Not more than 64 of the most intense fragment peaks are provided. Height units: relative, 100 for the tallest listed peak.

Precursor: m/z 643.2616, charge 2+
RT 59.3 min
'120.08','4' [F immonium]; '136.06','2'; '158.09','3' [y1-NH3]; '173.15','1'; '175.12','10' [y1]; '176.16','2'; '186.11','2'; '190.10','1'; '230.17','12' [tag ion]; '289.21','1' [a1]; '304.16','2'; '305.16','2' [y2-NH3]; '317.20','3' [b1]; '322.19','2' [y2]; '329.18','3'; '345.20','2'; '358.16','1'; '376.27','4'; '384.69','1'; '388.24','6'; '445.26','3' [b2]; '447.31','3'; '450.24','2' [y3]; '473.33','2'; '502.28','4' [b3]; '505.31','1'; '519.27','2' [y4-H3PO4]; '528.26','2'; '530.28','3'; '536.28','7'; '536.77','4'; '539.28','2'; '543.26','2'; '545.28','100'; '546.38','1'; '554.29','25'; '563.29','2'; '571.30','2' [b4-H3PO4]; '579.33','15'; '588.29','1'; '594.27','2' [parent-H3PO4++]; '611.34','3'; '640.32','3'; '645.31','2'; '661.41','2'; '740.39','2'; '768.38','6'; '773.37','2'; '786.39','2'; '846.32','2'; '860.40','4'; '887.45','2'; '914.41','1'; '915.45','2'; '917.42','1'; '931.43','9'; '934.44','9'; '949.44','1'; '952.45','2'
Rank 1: [+229.1629]-SQGS[+79.9663]S[+79.9663]QFR, 90%
Mods: a TMT 6/10/11-plex tag on the N-terminus, phosphorylation on S4 and phosphorylation on S5
Chemical formula: C44[13C]4H79N14[15N]O22P2
Precursor error: -1.4 ppm
Measured neutral mass: 1284.509 Da
Order taken from the database: none

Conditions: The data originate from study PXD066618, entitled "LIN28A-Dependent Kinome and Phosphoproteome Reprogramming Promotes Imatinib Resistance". Sample organism: Homo sapiens. The sample: material: cells; medium: IMDM with GlutaMAX and 10% fetal bovine serum; extract: pSer/pThr phosphopeptides (Ti4+-IMAC). Enzyme used for proteolysis: trypsin. Recorded with HCD fragmentation (instrument: Q Exactive Plus).